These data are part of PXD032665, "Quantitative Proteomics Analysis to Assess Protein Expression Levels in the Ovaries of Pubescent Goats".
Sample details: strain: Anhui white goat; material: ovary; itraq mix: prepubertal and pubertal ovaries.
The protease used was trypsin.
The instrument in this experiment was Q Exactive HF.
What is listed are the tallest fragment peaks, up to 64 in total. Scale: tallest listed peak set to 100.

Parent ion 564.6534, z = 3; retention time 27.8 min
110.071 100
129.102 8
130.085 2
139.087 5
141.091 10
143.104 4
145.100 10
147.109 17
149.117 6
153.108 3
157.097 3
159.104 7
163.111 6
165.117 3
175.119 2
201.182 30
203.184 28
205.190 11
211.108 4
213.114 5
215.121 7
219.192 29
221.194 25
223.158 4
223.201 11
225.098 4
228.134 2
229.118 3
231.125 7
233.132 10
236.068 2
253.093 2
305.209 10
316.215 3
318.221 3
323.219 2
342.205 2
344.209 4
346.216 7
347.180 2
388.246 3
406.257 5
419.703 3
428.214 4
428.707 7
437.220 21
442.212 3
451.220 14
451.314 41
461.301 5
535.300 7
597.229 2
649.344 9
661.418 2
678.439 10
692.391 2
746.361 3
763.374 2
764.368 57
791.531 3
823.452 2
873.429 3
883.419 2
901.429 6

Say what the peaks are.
{"immonium H": 110.07, "int DH-CO": 225.10, "int IN": 228.13, "int DH": 253.09, "cleaved tag": 305.21, "b1": 406.26, "b5-H2O++": 442.21, "b5++": 451.22, "y1": 451.31, "b2": 535.30, "b3": 649.34, "y3-NH3": 661.42, "y3": 678.44, "b4-H2O": 746.36, "b4": 764.37, "y4": 791.53, "a5": 873.43, "b5-H2O": 883.42, "b5": 901.43}

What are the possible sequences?
(+304.21)-TENDHINLK(+304.21), very strong

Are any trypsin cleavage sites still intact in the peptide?
No site was missed.